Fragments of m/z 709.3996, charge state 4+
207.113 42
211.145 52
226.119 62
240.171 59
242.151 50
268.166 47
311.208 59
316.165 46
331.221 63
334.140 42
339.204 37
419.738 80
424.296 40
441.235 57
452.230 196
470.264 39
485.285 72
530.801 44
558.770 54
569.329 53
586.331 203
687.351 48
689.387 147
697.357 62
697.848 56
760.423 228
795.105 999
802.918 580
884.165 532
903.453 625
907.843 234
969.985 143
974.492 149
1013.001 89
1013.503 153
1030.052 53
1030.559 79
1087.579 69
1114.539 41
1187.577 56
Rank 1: LAGPIPARPSAAAAAAASYSALRAPLFPR, high, 90%
PTMs: none
Formula: C129H208N38O34
Monoisotopic mass: 2833.5715 Da
Precursor mass error: -0.8 ppm
Cleavages seen: 8 of 28
Neutral mass: 2833.569 Da
Ion assignments: 689.387 = y12²⁺ | 760.423 = y14²⁺ | 1030.052 = y21²⁺ | 795.105 = y24³⁺ | 884.165 = y27³⁺ | 907.843 = y28³⁺ | 242.151 = b3 | 339.204 = b4 | 311.208 = a4 | 226.119 = AGP internal | 268.166 = GPI internal | 1030.559 = y21²⁺ isotope

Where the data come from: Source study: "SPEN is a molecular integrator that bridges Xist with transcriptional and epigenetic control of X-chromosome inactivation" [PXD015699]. Sample: Mus musculus. The peptides come from proteins digested with trypsin. Tandem mass spectra were obtained on Q Exactive HF-X by means of HCD fragmentation.